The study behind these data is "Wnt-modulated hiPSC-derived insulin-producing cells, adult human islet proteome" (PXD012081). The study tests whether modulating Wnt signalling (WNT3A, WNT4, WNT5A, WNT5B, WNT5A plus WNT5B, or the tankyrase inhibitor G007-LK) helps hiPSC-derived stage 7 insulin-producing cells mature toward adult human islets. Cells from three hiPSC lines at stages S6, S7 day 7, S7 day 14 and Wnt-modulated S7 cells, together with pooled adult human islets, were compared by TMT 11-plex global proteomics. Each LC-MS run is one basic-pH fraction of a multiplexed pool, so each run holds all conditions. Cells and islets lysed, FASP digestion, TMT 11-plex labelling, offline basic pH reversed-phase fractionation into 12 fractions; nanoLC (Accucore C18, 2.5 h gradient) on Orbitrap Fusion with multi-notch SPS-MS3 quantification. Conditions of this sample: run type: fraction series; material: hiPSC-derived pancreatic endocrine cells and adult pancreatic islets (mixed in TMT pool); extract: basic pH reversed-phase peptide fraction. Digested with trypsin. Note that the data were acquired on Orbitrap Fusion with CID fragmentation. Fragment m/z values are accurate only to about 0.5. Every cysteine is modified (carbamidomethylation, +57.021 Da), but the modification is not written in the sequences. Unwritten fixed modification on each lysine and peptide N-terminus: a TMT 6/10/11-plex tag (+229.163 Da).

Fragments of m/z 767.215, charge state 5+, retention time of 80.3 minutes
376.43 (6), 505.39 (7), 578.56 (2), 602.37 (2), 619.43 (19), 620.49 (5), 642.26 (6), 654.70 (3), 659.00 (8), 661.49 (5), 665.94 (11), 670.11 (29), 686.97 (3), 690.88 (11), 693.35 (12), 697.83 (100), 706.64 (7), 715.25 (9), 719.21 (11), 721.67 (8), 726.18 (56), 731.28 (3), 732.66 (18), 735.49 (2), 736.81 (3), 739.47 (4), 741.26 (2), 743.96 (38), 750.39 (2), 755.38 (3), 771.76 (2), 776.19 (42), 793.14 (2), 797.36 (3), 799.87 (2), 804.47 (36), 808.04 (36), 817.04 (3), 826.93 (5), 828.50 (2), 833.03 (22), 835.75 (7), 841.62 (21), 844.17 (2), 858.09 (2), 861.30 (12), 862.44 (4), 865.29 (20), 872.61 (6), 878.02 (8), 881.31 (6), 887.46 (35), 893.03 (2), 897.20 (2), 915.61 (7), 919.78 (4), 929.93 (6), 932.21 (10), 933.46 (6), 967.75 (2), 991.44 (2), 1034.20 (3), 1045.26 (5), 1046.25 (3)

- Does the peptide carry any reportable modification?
  No modifications to list.

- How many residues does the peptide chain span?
  Its length is 29 residues.

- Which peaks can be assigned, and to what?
  505.39 = y2, 619.43 = y3, 620.49 = y3 isotope, 693.35 = b9++, 715.25 = y4-NH3, 808.04 = b19+++, 841.62 = b20+++, 861.30 = y5, 862.44 = y5 isotope, 887.46 = b21+++

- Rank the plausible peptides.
  DVNPGGKEETPGQRPAVTETHQLAELNEK
Reliability: secure
Next best: none

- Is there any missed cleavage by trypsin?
  1, located after K7.